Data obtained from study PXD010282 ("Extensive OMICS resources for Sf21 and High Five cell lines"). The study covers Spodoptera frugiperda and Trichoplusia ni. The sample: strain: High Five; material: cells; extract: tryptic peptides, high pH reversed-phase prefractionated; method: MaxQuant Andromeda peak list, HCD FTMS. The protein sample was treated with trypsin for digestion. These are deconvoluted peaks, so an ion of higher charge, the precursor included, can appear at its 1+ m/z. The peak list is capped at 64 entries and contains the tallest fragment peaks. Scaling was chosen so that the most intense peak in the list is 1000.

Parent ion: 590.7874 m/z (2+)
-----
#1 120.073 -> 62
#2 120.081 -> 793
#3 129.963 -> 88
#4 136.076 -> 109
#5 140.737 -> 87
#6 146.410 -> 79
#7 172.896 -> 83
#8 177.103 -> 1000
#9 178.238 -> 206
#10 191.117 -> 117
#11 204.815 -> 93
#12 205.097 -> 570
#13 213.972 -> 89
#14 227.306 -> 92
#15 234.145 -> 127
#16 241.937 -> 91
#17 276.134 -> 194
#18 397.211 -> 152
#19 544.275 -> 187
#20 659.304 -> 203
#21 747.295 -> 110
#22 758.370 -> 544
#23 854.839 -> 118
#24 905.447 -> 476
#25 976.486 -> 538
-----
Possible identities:
- GFAFVDFYSK [0.99]
Modifications: none; Theoretical neutral mass: 1179.5601 Da; Matched intensity: 79%; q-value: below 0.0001; Stretches of unproven order: G1-F2, S9-K10
Explained peaks:
177.103: a2+
120.081: Imm-F
205.097: b2+
758.370: y6+
976.486: y8+
905.447: y7+
659.304: y5+
276.134: b3+
544.275: y4+
397.211: y3+
234.145: y2+
136.076: Imm-Y